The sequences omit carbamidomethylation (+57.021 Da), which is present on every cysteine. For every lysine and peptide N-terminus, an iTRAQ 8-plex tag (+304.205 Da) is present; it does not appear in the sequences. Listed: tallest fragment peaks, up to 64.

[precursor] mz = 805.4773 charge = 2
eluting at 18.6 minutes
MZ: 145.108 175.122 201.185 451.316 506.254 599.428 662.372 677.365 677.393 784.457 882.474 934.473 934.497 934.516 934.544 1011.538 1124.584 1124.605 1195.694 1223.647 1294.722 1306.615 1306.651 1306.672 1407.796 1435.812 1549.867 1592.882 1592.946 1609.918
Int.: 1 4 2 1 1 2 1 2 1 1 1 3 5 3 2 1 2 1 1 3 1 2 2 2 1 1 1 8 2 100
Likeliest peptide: YREEELVVLR (fairly confident)
Molecular formula: C65[13C]7H120N19[15N]O21; Precursor mass error: +16.0 ppm; Share of listed intensity explained: 71%; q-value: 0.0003; Source protein: Lipoxygenase (Ahy_A09g045482, A0A445BMH6); Protein's organism: Arachis hypogaea; Observed mass: 1608.940 Da
Annotated peaks:
  175.12 y1
  599.43 y5
  882.47 b4
  506.25 b5++
  1124.58 b6
  1223.65 b7
  1435.81 b9
  1609.92 parent

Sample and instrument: Taxon: Arachis hypogaea. Digestion: trypsin. The instrument was TripleTOF 5600.